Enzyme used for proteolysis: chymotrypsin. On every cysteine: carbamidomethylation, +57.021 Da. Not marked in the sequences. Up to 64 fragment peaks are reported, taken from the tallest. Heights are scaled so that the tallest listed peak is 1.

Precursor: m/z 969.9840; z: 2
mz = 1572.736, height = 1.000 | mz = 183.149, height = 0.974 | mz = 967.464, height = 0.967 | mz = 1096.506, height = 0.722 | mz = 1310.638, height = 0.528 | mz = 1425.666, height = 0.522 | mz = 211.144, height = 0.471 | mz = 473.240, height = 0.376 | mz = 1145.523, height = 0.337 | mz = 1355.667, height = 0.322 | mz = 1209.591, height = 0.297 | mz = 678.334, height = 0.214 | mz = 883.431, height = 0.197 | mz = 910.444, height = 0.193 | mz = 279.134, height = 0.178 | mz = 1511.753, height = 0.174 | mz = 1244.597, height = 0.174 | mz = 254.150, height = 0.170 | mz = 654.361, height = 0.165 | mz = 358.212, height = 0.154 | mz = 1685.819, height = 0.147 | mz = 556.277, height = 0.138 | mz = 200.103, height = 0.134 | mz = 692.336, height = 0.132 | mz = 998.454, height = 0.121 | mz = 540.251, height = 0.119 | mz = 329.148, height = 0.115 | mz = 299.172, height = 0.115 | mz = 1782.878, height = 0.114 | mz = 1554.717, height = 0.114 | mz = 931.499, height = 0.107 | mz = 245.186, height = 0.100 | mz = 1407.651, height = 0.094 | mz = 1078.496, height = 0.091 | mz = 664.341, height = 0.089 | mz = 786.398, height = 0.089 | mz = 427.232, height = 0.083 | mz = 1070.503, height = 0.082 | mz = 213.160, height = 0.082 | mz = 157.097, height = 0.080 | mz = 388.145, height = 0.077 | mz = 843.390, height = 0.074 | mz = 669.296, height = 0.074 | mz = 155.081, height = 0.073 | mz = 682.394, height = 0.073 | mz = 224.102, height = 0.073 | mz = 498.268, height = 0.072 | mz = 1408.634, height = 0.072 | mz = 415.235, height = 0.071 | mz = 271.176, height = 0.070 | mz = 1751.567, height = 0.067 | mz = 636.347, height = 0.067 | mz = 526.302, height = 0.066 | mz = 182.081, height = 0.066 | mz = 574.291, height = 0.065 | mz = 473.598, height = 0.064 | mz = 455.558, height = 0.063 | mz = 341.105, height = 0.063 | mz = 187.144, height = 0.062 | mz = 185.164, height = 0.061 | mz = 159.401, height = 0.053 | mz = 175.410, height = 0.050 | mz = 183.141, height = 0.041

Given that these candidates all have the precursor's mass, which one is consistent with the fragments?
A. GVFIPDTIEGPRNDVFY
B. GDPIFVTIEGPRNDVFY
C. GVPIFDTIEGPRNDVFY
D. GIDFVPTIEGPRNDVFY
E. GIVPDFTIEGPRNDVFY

Chosen: C (GVPIFDTIEGPRNDVFY). Counting the matched b and y ions gives 11 for A, 8 for B, 14 for C, 8 for D and 9 for E.

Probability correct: 99%
Assignments:
1572.736  y13
183.149  int(PI-CO)
967.464  y8
1096.506  y9
1310.638  y11
1425.666  y12
211.144  int(PI)
473.240  int(PIFD)
1209.591  y10
883.431  y15-NH3^2+
910.444  y7
1511.753  b14
254.150  b3
358.212  int(PIF)
1685.819  y14
329.148  y2
1782.878  y15
1554.717  y13-H2O
1407.651  y12-H2O
1078.496  y9-H2O
157.097  b2
155.081  int(GP)
1408.634  y12-NH3
182.081  y1
574.291  int(PIFDT)